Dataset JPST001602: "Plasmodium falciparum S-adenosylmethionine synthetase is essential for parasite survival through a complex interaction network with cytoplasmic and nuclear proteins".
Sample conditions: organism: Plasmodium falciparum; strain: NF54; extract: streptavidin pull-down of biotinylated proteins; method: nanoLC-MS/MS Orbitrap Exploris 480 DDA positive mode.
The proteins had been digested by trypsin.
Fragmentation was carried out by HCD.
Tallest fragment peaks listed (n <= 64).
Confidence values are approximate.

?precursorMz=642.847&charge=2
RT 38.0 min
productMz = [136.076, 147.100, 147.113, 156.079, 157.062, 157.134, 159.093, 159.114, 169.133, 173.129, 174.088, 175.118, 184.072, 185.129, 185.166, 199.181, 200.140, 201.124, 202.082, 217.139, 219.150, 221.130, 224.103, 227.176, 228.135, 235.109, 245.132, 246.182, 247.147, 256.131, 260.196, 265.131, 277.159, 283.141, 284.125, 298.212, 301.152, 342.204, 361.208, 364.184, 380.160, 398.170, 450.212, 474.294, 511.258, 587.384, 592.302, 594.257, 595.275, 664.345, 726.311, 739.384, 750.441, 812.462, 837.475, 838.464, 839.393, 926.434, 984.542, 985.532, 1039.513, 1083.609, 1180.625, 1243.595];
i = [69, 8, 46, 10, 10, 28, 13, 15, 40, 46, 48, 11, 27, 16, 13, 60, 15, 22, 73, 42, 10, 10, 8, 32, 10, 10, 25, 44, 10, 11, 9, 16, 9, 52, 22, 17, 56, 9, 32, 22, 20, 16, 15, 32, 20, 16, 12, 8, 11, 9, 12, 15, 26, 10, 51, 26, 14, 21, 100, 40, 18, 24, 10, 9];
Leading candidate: NSVFSYIIDVK
Reliability: confident
Runners-up: -
Mods: none
Molecular formula: C60H93N13O18
Calculated mass: 1283.6762 Da
Cleavages seen: 9 of 10
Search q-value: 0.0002
Measured neutral mass: 1283.679 Da
Order not shown by the fragments: N1-S2
Explained peaks: 984.54 = y(8) | 202.08 = b(2) | 136.08 = imm Y | 199.18 = internal II-CO | 301.15 = b(3) | 283.14 = b(3)-H2O | 837.48 = y(7) | 174.09 = a(2) | 147.11 = y(1) | 246.18 = y(2) | 227.18 = internal II | 361.21 = y(3) | 474.29 = y(4) | 184.07 = b(2)-H2O | 750.44 = y(6) | 1083.61 = y(9) | 284.13 = b(3)-NH3 | 511.26 = internal FSYI | 380.16 = internal FSY-H2O | 1039.51 = b(9) | 587.38 = y(5) | 398.17 = internal FSY | 235.11 = internal FS | 219.15 = internal VF-CO | 247.15 = internal VF | 342.20 = internal IID